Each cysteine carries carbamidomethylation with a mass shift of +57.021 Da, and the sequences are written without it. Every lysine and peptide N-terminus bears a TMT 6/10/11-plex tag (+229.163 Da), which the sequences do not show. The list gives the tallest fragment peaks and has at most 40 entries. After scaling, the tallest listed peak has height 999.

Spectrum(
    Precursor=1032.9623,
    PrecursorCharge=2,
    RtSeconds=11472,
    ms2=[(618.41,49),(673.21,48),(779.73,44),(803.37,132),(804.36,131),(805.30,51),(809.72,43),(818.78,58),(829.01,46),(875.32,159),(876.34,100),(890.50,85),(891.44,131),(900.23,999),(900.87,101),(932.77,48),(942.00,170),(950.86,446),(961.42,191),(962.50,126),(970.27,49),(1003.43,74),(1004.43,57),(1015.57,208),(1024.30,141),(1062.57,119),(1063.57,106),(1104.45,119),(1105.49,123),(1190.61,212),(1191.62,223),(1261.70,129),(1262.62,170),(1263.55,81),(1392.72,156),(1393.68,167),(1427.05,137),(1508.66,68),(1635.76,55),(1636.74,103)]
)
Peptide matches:
1) DLCGQSATQAMDQYTF (firm)
Elemental formula: C84[13C]4H134N21[15N]O31S2
Calculated mass: 2063.9131 Da
Error: -1.5 ppm
Share of listed intensity explained: 42%
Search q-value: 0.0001
Neutral mass: 2063.910 Da
Specificity: one end was not made by the enzyme
Peak labels: b_9 = 1190.61, b_7 = 961.42, y_11 = 1262.62, b_11 13C = 1393.68, y_7 = 875.32, b_11 = 1392.72, parent-H2O 2+ = 1024.30, b_5 = 803.37, b_10 = 1261.70, b_7 13C = 962.50, b_8 = 1062.57, y_9 = 1104.45, y_7 13C = 876.34, b_6 = 890.50, y_11 13C = 1263.55, y_8 = 1003.43, y_8 13C = 1004.43, b_13 = 1635.76, b_3 = 618.41, y_5 = 673.21

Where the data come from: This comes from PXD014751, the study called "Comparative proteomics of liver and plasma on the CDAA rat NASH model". This one is from Rattus norvegicus. Experimental condition: strain: Han Wistar (RjHan:WI); time: 12 weeks on diet; diet: CDAA and CSAA animals mixed in one TMT plex. The peptides result from digestion with trypsin. Spectra were recorded on Orbitrap Fusion Lumos using CID fragmentation. Fragments were measured at unit resolution, so match them within 0.5 m/z.